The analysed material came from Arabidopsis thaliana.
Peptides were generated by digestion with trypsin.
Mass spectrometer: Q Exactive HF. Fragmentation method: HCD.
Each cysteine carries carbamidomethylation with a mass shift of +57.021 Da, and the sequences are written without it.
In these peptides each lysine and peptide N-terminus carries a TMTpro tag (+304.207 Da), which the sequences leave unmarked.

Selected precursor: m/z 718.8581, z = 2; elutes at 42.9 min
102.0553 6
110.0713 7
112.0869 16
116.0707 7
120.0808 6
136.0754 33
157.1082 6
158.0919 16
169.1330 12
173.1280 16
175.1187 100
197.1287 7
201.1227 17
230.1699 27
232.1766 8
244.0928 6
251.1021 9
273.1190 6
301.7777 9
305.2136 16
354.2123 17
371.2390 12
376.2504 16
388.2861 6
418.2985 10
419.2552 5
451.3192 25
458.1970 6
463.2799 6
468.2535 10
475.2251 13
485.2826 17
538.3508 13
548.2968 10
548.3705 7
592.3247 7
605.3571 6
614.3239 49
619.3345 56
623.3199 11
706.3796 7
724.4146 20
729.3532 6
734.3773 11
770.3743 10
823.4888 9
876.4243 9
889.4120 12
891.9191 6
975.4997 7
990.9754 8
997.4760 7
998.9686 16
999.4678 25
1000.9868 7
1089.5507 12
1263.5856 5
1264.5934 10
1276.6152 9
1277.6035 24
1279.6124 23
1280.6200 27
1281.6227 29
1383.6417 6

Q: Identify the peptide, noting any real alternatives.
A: NEWVENADR
ID confidence: 99%
Alternative assignments: none in contention

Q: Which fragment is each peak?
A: 102.06 imm. E | 112.09 imm. R-17 | 157.11 y1-18 | 158.09 y1-17 | 175.12 y1 | 273.12 y2-17 | 305.21 whole tag | 419.26 b1 | 458.20 y4-17 | 475.23 y4 | 548.30 b2 | 706.38 a3 | 734.38 b3 | 889.41 y7

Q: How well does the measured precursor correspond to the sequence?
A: The m/z calculates to 718.8581, so the error is 0.0 ppm.